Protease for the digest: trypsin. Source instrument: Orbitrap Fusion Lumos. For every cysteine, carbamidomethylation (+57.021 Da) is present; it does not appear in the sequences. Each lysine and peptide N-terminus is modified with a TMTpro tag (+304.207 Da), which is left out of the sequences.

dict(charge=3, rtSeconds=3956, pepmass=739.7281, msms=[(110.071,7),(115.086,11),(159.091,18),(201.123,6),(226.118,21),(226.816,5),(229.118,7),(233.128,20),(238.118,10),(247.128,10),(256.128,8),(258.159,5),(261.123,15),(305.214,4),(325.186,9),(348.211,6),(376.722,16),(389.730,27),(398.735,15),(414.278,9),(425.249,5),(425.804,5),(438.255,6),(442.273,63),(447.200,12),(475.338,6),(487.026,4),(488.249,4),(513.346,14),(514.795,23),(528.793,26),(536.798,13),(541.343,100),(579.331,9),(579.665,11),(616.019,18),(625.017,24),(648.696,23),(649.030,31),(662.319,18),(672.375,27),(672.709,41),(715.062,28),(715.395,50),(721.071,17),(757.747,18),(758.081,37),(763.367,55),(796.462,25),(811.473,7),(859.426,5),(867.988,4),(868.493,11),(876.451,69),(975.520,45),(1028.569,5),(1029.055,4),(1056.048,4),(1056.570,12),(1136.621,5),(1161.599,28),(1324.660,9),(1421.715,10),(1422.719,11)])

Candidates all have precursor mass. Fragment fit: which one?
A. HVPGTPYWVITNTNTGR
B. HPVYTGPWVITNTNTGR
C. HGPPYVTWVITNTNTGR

A, that is, HVPGTPYWVITNTNTGR. For the b and y ions, the match counts are 14 for A, 8 for B and 8 for C.

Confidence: high
Matched peaks: 110.071: Imm-H; 159.091: Imm-W; 233.128: PY-CO internal; 238.118: PGT-H2O internal; 256.128: PGT internal; 261.123: PY internal; 305.214: cleaved tag; 348.211: b4++; 389.730: b5-H2O++; 398.735: b5++; 414.278: a1; 438.255: b6-H2O++; 442.273: b1; 447.200: PYW internal; 513.346: a2; 528.793: b7++; 541.343: b2; 662.319: y6; 763.367: y7; 796.462: b5; 859.426: y8-NH3; 876.451: y8; 975.520: y9; 1056.570: b7; 1161.599: y10; 1324.660: y11; 1421.715: y12; 1422.719: y12 isotope